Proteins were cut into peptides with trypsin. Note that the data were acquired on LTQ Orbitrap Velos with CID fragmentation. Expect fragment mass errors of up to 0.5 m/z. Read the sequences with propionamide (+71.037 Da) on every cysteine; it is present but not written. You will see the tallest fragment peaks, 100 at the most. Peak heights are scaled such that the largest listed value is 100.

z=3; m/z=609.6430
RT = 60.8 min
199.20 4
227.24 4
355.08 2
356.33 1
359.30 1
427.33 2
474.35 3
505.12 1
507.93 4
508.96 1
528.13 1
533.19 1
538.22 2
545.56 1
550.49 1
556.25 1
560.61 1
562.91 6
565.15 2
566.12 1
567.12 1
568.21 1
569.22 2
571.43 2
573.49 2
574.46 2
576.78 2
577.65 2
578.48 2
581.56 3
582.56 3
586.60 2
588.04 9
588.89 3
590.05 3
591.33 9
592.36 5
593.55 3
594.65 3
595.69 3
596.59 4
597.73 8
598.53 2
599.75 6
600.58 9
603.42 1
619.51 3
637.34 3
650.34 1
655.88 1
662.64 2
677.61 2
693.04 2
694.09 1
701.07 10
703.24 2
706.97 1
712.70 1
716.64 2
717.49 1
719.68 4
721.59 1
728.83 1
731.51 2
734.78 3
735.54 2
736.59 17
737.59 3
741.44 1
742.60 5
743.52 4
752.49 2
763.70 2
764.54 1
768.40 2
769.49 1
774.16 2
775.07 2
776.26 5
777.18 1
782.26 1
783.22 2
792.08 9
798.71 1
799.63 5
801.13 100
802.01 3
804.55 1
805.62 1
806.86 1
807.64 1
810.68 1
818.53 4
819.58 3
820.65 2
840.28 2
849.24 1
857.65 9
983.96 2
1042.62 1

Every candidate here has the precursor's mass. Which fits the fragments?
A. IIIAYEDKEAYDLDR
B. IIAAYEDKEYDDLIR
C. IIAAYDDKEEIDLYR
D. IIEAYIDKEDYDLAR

Answer: D
The number of matched b and y ions is 13 for A, 6 for B, 6 for C and 21 for D.

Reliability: firm
What each peak is: a2 (199.20), b2 (227.24), y4 (474.35), y9^2+ (562.91), y5 (637.34), y11^2+ (701.07), b12^2+ (734.78), y12^2+ (736.59), y6 (752.49), y13^2+ (801.13), y14^2+ (857.65)